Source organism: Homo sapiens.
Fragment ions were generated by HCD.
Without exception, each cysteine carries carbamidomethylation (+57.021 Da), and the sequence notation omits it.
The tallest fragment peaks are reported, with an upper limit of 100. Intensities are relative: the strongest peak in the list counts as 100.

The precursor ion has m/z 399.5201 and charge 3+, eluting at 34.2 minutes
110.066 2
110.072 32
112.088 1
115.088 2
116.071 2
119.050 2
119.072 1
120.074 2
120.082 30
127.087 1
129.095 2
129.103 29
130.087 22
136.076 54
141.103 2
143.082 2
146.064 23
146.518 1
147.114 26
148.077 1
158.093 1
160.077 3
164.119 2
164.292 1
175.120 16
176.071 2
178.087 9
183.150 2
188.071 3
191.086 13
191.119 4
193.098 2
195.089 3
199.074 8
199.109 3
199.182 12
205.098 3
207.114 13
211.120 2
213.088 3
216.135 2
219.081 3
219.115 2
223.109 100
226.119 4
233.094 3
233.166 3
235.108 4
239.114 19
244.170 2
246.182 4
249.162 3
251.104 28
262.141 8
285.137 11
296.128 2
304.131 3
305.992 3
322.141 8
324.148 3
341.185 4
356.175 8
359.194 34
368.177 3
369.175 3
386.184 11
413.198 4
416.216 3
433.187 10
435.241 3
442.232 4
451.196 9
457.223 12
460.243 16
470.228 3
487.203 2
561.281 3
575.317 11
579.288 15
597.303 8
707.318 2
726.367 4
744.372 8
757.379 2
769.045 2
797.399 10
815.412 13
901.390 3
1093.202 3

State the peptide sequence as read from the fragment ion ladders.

The neutral mass calculated from the precursor m/z 399.5201 and charge 3+ is 1195.538 Da.

y series (read from the C-terminus; start 19.018, water plus a proton):
y1 147.114: +128.096 = K
y2 262.141: +115.027 = D
y3 359.194: +97.053 = P
y4 460.243: +101.049 = T
y5 597.303: +137.060 = H
y6 744.372: +147.069 = F
y7 815.412: +71.040 = A
Between the last y ion and the whole peptide (MH+): 381.13 = a gap (residues unknown)

That gives [381.13 Da]AFHTPDK; these steps do not settle the rest.

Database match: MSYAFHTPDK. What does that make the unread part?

MSY weighs 381.136, for the gap of 381.13.
Its calculated mass is 1195.533 Da, and the precursor gives 1195.538.

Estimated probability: 99%
Annotated peaks: {"imm H": 110.072, "imm F": 120.082, "y1-H2O": 129.103, "y1-NH3": 130.087, "imm Y": 136.076, "y1": 147.114, "a2": 191.086, "b2": 219.081, "y2": 262.141, "internal SYA-H2O": 304.131, "internal SYA": 322.141, "y3-H2O": 341.185, "internal AFH": 356.175, "y3": 359.194, "internal FHT-H2O": 368.177, "internal FHT": 386.184, "y4-H2O": 442.232, "internal HTPD": 451.196, "internal AFHT": 457.223, "y4": 460.243, "y5-H2O": 579.288, "y5": 597.303, "y6-H2O": 726.367, "y6": 744.372, "y7-H2O": 797.399, "y7": 815.412}